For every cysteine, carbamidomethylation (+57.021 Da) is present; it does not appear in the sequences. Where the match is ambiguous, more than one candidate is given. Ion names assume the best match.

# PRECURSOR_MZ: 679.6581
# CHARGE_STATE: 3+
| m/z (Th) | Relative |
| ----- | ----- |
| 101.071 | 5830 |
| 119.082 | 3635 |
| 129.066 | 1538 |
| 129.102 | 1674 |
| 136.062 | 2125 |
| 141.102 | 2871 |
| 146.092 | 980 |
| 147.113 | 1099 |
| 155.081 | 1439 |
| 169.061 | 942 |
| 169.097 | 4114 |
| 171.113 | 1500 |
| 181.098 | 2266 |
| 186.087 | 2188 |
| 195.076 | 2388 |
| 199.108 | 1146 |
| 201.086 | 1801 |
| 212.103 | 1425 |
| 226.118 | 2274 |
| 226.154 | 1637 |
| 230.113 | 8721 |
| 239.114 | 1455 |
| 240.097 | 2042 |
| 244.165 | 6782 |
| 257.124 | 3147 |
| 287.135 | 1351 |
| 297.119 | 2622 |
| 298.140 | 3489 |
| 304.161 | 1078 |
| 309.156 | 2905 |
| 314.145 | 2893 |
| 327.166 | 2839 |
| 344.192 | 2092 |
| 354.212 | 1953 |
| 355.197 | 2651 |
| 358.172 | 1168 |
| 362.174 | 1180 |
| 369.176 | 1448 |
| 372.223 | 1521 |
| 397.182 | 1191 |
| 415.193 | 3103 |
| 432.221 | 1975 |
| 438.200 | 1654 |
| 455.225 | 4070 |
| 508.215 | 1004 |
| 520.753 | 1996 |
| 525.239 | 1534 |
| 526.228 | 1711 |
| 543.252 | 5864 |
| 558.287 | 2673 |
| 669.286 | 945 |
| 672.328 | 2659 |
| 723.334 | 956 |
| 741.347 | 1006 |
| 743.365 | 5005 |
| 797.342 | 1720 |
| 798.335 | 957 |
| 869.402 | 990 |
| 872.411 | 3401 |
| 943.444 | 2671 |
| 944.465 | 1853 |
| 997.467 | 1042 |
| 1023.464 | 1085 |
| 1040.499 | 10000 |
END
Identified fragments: 101.071: imm(Q), 129.102: y1-H2O, 141.102: internal-PA-CO, 147.113: y1, 169.097: internal-PA, 171.113: internal-PT-CO, 181.098: internal-PT-H2O, 186.087: internal-QG, 199.108: internal-PT, 201.086: internal-AE, 212.103: b2-H2O, 226.118: internal-QP, 226.154: y2-H2O, 230.113: b2, 244.165: y2, 257.124: internal-QQ, 287.135: b3, 298.140: internal-PAE, 309.156: internal-QPT-H2O, 314.145: internal-QGQ, 327.166: internal-QPT, 354.212: y3-H2O, 355.197: y3-NH3, 358.172: internal-TQQ, 369.176: internal-PAEA, 372.223: y3, 397.182: b4-H2O, 415.193: b4, 455.225: internal-QQPT, 520.753: y10++, 525.239: b5-H2O, 526.228: b5-NH3, 543.252: b5, 558.287: y5, 672.328: y6, 723.334: b7-H2O, 741.347: b7, 743.365: y7, 869.402: b8, 872.411: y8, 943.444: y9, 997.467: b9, 1023.464: y10-NH3, 1040.499: y10
Candidate: TQGQQPTQQPAEANGEQPK
Chance of being right: 0.99
Molecular formula: C83H133N27O33; Mass error: -1.7 ppm; Matched intensity: 78%; Bonds covered: 15 of 18; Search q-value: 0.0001; Protein: Polyadenylate-binding protein, cytoplasmic and nuclear (pabp-1, Q7S6N6); Species: Neurospora crassa; Residues the ladder does not order: T1-Q2, P6-T7, G15-E16

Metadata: Organism of origin: Neurospora crassa. Conditions of this sample: strain: FGSC 2489; genotype: wild type; medium: Vogel's salts, pre-grown on 2% sucrose; treatment: glucomannodextrins; dose: 2 mM; time: 2 minute. Proteins were subjected to digestion with trypsin. Instrument of acquisition: Q Exactive.